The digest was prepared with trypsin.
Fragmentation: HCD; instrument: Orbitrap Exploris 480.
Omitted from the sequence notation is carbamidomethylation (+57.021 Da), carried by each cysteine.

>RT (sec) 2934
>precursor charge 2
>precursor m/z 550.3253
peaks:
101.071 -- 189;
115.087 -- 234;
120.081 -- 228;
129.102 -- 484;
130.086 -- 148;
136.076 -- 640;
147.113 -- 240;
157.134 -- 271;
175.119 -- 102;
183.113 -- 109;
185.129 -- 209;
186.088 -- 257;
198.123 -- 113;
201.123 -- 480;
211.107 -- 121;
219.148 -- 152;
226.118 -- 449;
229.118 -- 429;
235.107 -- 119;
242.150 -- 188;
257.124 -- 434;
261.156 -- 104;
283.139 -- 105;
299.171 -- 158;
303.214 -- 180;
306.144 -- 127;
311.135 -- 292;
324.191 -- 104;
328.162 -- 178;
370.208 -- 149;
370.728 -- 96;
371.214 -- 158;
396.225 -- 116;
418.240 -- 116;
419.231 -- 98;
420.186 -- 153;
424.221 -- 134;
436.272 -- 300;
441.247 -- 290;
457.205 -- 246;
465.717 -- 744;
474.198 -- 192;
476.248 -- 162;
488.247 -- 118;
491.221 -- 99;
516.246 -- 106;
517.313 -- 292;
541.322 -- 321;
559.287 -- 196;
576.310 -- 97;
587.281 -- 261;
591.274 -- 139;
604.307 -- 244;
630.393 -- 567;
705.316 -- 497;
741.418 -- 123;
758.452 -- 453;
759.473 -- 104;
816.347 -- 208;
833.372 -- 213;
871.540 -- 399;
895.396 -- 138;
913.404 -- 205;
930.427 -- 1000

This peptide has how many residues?
The peptide is 9 residues long.

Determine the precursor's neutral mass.
1098.636 Da, the result of (m/z minus 1.00728) times 2.

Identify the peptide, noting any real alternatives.
EVLQLVDRK
Assignment confidence: very strong

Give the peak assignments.
- Imm-Q, 101.071
- y1-18, 129.102
- y1-17, 130.086
- y1, 147.113
- a2, 201.123
- b2-18, 211.107
- b2, 229.118
- y2, 303.214
- b3-18, 324.191
- y6-18(2+), 370.728
- y6-17(2+), 371.214
- y3, 418.240
- y7(2+), 436.272
- y4, 517.313
- precursor-18(2+), 541.322
- y5, 630.393
- y6-17, 741.418
- y6, 758.452
- y7, 871.540
Further peaks fit a co-eluting peptide: LANAAYIPQNDNTNK, 3+, precursor 549.61. Ions: b2 185.129, y2 261.156, b3 299.171, b4 370.208, b5 441.247, y4 476.248, y5 591.274, b6 604.307, y6 705.316, y7 833.372, y8 930.427